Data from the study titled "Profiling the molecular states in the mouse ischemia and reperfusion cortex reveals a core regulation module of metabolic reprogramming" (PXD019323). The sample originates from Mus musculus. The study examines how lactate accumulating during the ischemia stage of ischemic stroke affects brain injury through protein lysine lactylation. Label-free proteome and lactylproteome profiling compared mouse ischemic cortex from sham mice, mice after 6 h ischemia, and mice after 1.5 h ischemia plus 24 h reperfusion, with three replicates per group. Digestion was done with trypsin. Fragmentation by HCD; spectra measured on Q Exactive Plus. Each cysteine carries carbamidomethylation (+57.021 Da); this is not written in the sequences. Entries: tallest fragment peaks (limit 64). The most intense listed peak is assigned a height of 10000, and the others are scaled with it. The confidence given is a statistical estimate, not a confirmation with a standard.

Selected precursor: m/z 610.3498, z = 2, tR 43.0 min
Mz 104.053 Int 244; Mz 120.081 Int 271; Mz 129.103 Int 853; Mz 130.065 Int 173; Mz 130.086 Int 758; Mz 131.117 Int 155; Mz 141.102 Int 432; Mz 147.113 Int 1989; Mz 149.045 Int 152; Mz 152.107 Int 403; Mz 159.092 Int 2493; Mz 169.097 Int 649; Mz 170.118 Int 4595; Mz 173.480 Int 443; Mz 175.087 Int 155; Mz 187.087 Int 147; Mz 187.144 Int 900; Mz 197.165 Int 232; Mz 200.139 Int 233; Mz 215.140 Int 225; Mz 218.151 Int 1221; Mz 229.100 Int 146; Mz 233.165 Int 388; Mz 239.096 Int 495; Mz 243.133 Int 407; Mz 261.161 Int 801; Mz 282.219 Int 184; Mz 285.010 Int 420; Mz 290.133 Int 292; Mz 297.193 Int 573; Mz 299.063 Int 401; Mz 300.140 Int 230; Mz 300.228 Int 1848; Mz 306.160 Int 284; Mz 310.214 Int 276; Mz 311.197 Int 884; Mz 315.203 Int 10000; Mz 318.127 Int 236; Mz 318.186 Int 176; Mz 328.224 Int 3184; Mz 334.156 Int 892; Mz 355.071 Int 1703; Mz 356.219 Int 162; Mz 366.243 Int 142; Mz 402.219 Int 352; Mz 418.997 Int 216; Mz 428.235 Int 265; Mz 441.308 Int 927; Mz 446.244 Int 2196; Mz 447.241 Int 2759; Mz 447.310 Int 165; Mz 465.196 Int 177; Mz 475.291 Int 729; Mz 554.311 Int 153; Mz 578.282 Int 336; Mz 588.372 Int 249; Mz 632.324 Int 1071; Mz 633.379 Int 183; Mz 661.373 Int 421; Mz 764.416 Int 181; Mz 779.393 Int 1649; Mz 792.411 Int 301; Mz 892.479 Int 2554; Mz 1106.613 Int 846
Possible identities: {"IK(hib)LFWMPAK": "probable, 90%"}
PTMs: hydroxyisobutyrylation on K2 | Calculated mass: 1218.6835 Da | Mass error: +1.3 ppm | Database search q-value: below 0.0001 | Protein match: Sodium-driven chloride bicarbonate exchanger (Slc4a10, Q5DTL9) | Residues whose order the peaks leave open: none
Peaks accounted for: 147.113 -> y1 | 218.151 -> y2 | 315.203 -> y3 | 446.244 -> y4 | 632.324 -> y5 | 779.393 -> y6 | 892.479 -> y7 | 1106.613 -> y8 | 328.224 -> b2 | 441.308 -> b3 | 588.372 -> b4 | 129.103 -> y1-H2O | 130.086 -> y1-NH3 | 200.139 -> y2-H2O | 297.193 -> y3-H2O | 428.235 -> y4-H2O | 310.214 -> b2-H2O | 311.197 -> b2-NH3 | 300.228 -> a2 | 141.102 -> internal PA-CO | 169.097 -> internal PA | 229.100 -> internal MP | 233.165 -> internal LF-CO | 261.161 -> internal LF | 290.133 -> internal WM-CO | 300.140 -> internal MPA | 306.160 -> internal FW-CO | 318.127 -> internal WM | 334.156 -> internal FW | 447.241 -> internal LFW | 465.196 -> internal FWM | 475.291 -> internal K(hib)LF | 578.282 -> internal LFWM | 661.373 -> internal K(hib)LFW | 104.053 -> imm(M) | 120.081 -> imm(F) | 159.092 -> imm(W)